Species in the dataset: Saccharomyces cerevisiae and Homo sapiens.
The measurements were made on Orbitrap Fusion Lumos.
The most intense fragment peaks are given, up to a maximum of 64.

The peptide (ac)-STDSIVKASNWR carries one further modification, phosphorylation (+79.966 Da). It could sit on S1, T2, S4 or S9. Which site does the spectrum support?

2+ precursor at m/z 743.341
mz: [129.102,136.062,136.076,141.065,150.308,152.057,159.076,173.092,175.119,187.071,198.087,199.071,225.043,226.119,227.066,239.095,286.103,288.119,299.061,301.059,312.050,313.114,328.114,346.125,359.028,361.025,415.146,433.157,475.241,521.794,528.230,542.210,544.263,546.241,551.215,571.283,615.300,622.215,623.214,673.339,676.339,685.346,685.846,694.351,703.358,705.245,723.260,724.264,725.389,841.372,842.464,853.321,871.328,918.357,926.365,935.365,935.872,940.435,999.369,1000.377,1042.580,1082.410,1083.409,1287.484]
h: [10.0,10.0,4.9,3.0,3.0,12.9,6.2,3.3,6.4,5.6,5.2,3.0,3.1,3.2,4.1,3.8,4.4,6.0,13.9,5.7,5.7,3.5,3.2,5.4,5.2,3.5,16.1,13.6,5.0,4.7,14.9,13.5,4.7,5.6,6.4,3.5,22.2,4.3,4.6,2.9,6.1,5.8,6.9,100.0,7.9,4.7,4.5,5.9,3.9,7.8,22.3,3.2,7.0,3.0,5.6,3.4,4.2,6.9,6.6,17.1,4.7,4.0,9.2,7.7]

The modification sits at S9, so the peptide is (ac)-STDSIVKAS(ph)NWR. What is seen for b4 at 433.157, y6 at 841.372 and y7 at 940.435 fits S9 and does not fit S4. S9 fits b4 at 433.157, y6 at 841.372 and y7 at 940.435; the alternative, T2, fails to. Placement on S9 fits b4 at 433.157, y6 at 841.372 and y7 at 940.435; placement on S1 does not.

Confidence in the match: 99%
What each peak is: 175.119 -> y1 | 328.114 -> b3-H2O | 346.125 -> b3 | 415.146 -> b4-H2O | 433.157 -> b4 | 475.241 -> y3 | 521.794 -> y9-H3PO4(2+) | 528.230 -> b5-H2O | 544.263 -> y4-H3PO4 | 546.241 -> b5 | 615.300 -> y5-H3PO4 | 694.351 -> p-H3PO4(2+) | 841.372 -> y6 | 842.464 -> y7-H3PO4 | 940.435 -> y7 | 1042.580 -> y9-H3PO4